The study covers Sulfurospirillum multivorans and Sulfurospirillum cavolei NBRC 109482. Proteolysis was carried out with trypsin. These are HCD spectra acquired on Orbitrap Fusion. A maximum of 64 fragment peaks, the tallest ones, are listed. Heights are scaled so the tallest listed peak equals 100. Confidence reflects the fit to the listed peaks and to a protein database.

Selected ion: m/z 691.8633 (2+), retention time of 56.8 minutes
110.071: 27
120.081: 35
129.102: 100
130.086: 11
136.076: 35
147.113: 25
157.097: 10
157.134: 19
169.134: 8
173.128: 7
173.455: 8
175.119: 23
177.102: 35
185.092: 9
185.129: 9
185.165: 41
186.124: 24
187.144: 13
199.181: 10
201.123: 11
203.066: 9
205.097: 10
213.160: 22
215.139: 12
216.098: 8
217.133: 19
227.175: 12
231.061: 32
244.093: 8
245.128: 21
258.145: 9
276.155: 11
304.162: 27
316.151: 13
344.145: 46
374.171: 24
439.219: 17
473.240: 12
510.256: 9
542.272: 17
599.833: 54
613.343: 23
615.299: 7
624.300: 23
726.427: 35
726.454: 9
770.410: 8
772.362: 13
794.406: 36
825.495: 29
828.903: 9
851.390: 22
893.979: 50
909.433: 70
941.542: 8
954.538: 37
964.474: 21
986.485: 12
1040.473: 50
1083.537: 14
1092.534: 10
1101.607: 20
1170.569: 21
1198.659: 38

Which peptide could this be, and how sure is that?
IVSPSEFAYLEK (confidence 98%)

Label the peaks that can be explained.
  120.081 imm(F)
  129.102 y1-H2O
  130.086 y1-NH3
  136.076 imm(Y)
  147.113 y1
  185.165 a2
  213.160 b2
  258.145 y2-H2O
  276.155 y2
  542.272 y9(2+)
  770.410 y6
  986.485 y8
  1083.537 y9
  1170.569 y10

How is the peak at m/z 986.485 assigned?
The peak at m/z 986.485 belongs to y8, i.e. the last 8 residues (SEFAYLEK), charge 1+.